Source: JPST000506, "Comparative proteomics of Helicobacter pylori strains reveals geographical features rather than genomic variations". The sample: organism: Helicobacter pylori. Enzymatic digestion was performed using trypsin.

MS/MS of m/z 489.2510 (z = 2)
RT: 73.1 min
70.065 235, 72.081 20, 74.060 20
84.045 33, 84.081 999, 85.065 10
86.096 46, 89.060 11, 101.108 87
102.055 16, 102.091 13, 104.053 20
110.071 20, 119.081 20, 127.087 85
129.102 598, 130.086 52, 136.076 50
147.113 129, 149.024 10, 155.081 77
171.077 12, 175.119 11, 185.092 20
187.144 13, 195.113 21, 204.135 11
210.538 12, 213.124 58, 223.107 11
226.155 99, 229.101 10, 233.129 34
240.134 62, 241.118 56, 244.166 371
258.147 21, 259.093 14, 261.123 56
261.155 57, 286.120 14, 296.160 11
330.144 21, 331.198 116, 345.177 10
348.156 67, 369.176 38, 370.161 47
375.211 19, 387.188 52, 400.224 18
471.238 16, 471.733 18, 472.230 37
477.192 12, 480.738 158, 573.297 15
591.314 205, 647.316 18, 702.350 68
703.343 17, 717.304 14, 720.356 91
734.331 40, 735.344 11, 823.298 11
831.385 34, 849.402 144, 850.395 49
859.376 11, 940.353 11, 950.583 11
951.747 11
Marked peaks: {"147.113": "y1 +K", "244.166": "y2 +P", "331.198": "y3 +S", "591.314": "y5 +PY", "296.160": "y5^2+", "720.356": "y6 +E", "849.402": "y7 +E", "258.147": "b2 +KE", "387.188": "b3 +E", "734.331": "b6 +PYS", "831.385": "b7 +P", "129.102": "y1-H2O", "130.086": "y1-NH3", "226.155": "y2-H2O", "702.350": "y6-H2O", "240.134": "b2-H2O", "241.118": "b2-NH3", "369.176": "b3-H2O", "370.161": "b3-NH3", "717.304": "b6-NH3", "101.108": "a1", "480.738": "prec-NH3^2+", "185.092": "int. SP", "233.129": "int. PY-CO", "259.093": "int. EE", "261.123": "int. PY", "330.144": "int. PYS-H2O", "348.156": "int. PYS", "70.065": "immonium P", "84.045": "immonium E-H2O", "84.081": "immonium K-NH3", "102.055": "immonium E", "136.076": "immonium Y"}
Likeliest peptide: KEEPYSPK
Assignment confidence: confident
Elemental formula: C44H68N10O15
Calculated mass: 976.4866 Da
Cleavages seen: 6 of 7
Precursor neutral mass: 976.487 Da